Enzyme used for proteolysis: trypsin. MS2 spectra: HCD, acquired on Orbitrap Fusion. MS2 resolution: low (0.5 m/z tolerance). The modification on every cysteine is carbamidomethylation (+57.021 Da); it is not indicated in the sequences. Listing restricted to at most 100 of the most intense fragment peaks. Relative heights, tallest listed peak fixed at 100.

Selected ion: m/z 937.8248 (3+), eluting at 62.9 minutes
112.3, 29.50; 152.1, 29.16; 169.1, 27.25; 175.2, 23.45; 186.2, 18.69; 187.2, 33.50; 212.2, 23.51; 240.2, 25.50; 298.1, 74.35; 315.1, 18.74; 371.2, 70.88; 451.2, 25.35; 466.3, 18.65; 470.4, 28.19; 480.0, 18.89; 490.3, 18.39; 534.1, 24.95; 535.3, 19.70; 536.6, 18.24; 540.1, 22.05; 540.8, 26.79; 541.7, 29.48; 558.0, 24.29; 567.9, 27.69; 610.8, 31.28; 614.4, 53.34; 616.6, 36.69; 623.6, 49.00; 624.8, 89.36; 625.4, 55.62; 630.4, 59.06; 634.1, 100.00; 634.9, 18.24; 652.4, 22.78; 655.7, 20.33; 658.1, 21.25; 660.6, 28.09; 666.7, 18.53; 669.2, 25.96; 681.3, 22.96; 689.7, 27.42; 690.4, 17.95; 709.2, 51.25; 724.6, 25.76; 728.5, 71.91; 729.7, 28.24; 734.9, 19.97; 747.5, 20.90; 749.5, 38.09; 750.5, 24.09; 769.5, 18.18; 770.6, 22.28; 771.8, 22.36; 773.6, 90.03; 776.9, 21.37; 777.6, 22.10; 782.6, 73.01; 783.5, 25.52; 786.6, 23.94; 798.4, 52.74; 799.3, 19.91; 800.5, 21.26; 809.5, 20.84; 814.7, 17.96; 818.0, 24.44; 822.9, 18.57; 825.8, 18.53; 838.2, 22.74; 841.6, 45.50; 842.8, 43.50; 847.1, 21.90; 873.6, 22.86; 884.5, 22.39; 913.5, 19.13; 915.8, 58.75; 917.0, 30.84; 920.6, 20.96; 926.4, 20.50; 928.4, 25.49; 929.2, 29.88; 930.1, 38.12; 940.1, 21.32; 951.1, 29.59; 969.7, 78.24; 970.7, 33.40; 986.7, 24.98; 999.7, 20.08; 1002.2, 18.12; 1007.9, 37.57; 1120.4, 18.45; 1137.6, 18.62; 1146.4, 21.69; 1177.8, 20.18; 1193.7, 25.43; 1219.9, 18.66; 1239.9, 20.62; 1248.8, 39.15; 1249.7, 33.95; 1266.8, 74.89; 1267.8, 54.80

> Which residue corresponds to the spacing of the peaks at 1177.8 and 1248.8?
The interval measures 71.0 and matches alanine (A), residue mass 71.0.

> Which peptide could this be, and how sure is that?
MDQVRPAPPGQAPAEPSLGALNGSVPVR
Estimated probability: 0.99
Competing matches: nothing close

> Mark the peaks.
634.1 is y13²⁺, 773.6 is b15²⁺, 969.7 is y10, 1266.8 is y13, 782.6 is y16²⁺, 728.5 is y7, 371.2 is y3, 630.4 is b5, 1267.8 is y13 13C, 614.4 is y6, 798.4 is b7, 709.2 is b14²⁺, 841.6 is y8, 1248.8 is b12, 1007.9 is y21²⁺, 1249.7 is b12 13C, 970.7 is y10 13C, 729.7 is y7 13C, 470.4 is y4, 818.0 is y17²⁺, 175.2 is y1, 1177.8 is b11, 799.3 is b7 13C

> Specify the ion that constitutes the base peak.
m/z 634.1 is y13²⁺: the last 13 residues (PSLGALNGSVPVR), charge 2+.

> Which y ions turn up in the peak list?
y1, y3, y4, y6, y7, y8, y10, y13, y16, y17 and y21.

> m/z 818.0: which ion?
The ion at m/z 818.0 is y17²⁺, corresponding to the last 17 residues (APAEPSLGALNGSVPVR), charge 2+.

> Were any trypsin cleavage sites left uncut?
No.